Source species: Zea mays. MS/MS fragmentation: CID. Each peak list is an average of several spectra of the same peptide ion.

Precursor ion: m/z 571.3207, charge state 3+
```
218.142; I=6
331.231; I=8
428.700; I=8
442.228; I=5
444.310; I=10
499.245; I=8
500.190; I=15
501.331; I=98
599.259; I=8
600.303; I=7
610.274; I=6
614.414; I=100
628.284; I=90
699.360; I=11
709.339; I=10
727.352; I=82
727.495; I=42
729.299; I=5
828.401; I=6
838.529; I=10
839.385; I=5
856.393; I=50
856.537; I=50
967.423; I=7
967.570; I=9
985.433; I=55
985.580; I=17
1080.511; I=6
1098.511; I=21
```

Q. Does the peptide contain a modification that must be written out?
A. No reportable modification.

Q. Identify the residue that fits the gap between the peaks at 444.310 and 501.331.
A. The two peaks differ by 57.021; this matches glycine (G), residue mass 57.021.

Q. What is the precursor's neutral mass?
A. 1710.940 Da [(m/z − 1.00728) × 3].

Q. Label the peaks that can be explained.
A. y3 +IAK at 331.231; y4 +L at 444.310; y5 +G at 501.331; y6 +L at 614.414; y7 +L at 727.495; y8 +E at 856.537; y9 +E at 985.580; b4 at 442.228; b5 +G at 499.245; b6 +E at 628.284; b7 +V at 727.352; b8 +E at 856.393; b8++ at 428.700; b9 +E at 985.433; b10 +L at 1098.511; y8-H2O at 838.529; y9-H2O at 967.570; b6-H2O at 610.274; b7-H2O at 709.339; b9-H2O at 967.423; b10-H2O at 1080.511; a7 at 699.360; a8 at 828.401; int(PTDGE) at 500.190; int(PTDGEV) at 599.259

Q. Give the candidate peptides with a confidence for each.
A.
  KPTDGEVEELLGLIAK (0.99)

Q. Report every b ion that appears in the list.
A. b4, b5, b6, b7, b8, b9 and b10.

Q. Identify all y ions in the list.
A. y3, y4, y5, y6, y7, y8 and y9.

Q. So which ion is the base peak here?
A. What appears at m/z 614.414 is y6, namely the last 6 residues (LGLIAK), charge 1+.

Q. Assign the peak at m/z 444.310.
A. The identity of the m/z 444.310 peak is y4: the last 4 residues (LIAK), charge 1+.